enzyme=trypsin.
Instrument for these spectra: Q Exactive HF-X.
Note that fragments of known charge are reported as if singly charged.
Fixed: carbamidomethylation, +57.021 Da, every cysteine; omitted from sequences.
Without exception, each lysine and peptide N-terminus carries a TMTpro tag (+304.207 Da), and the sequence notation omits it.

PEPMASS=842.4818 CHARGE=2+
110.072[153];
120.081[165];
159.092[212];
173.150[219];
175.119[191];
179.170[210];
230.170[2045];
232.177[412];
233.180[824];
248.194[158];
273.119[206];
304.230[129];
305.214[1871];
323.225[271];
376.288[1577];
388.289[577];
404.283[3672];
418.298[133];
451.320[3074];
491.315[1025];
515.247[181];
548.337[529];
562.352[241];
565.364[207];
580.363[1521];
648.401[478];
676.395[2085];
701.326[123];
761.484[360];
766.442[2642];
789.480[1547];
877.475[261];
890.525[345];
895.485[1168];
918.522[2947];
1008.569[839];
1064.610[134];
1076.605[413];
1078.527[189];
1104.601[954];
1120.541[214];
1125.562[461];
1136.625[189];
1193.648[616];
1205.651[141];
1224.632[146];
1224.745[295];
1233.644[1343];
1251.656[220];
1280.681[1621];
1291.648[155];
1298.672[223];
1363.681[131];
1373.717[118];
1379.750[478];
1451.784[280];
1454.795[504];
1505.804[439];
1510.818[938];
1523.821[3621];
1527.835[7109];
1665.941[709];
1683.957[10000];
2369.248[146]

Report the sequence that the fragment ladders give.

Precursor: m/z 842.4818; charge: 2+; neutral mass: 1682.949 Da.

Here is the y series, read from the C-terminus and starting from water plus a proton (19.018):
y1 451.320: +432.302 = K(+304.21)
y2 580.363: +129.043 = E
y3 766.442: +186.079 = W
y4 895.485: +129.043 = E
y5 1008.569: +113.084 = L/I
y6 1136.625: +128.056 = Q
y7 1193.648: +57.023 = G
y8 1280.681: +87.033 = S
From the end of the y ladder to the whole peptide (MH+): 403.28 = V with the terminal +304.21

b series from the N-terminal end, starting value H+ (1.007):
b1 404.283: +403.276 = V with the terminal +304.21
b2 491.315: +87.032 = S
b3 548.337: +57.022 = G
b4 676.395: +128.058 = Q
b5 789.480: +113.085 = L/I
b6 918.522: +129.042 = E
b7 1104.601: +186.079 = W
b8 1233.644: +129.043 = E
Delta mass, final b ion to full peptide (MH+ minus water): 432.30 = K(+304.21)

The matched peptide reads VSGQLEWEK and has a calculated mass of 1682.949 Da. The ladders do not distinguish L from I.

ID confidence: firm, 99%
Fragment annotation: 159.092 [Imm-W]; 273.119 [SGQ internal]; 305.214 [intact tag]; 376.288 [a1]; 404.283 [b1]; 451.320 [y1]; 491.315 [b2]; 548.337 [b3]; 562.352 [y2-H2O]; 580.363 [y2]; 648.401 [a4]; 676.395 [b4]; 761.484 [a5]; 766.442 [y3]; 789.480 [b5]; 877.475 [y4-H2O]; 890.525 [a6]; 895.485 [y4]; 918.522 [b6]; 1008.569 [y5]; 1076.605 [a7]; 1104.601 [b7]; 1136.625 [y6]; 1193.648 [y7]; 1205.651 [a8]; 1233.644 [b8]; 1280.681 [y8]; 1683.957 [p]